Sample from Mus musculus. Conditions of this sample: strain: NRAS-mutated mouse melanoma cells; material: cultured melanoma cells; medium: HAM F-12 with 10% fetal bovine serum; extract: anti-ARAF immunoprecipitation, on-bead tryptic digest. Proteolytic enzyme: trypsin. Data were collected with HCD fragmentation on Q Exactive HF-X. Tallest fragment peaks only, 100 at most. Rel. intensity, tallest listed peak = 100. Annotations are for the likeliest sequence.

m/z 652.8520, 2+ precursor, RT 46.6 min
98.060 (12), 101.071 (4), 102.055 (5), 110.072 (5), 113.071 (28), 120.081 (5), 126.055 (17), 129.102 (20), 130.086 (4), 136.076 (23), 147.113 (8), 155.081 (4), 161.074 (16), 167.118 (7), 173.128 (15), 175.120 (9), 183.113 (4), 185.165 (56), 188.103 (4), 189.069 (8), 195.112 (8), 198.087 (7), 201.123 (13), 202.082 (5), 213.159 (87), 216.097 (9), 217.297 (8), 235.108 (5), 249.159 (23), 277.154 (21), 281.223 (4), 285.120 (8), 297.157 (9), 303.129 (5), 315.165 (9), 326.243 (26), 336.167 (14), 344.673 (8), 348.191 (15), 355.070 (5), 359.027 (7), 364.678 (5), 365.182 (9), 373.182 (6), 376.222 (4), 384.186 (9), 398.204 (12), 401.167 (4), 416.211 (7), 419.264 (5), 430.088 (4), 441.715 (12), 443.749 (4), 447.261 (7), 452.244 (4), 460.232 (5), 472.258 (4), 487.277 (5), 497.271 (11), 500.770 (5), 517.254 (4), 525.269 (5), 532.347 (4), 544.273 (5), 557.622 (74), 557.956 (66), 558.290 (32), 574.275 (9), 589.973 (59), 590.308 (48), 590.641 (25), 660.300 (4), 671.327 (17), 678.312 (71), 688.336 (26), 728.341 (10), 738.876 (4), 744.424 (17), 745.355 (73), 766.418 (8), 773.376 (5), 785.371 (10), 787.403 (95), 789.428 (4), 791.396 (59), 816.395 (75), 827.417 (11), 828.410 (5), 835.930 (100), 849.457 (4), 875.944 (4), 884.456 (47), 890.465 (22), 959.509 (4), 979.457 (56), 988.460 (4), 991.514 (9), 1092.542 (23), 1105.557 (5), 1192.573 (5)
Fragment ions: 175.120: y(1) +R; 688.336: y(6); 344.673: y(6)²⁺; 745.355: y(7) +G; 373.182: y(7)²⁺; 816.395: y(8) +A; 979.457: y(9) +Y; 1092.542: y(10) +I; 213.159: b(2) +LV; 326.243: b(3) +I; 185.165: a(2); 285.120: internal-TNS-H2O; 303.129: internal-TNS; 348.191: internal-IYA; 376.222: internal-VIY; 447.261: internal-VIYA; 136.076: Y immonium
Possible sequences:
* LVIYAGPNTNSR (confident, 99%)
Formula: C57H93N17O18
Calculated monoisotopic mass: 1303.6884 Da
Share of listed intensity explained: 29%
Bond coverage: 6 of 11
Taxon: Mus musculus
Neutral mass: 1303.689 Da
Residues the ladder does not order: L1-V2, P7-S11
Likely also present: GMPPPLRGGPGGPGGPGGPMGR, 3+, precursor 652.66. Ions: 189.069: b(2); 460.232: y(4); 517.254: y(5); 574.275: y(6); 671.327: y(7); 785.371: y(9)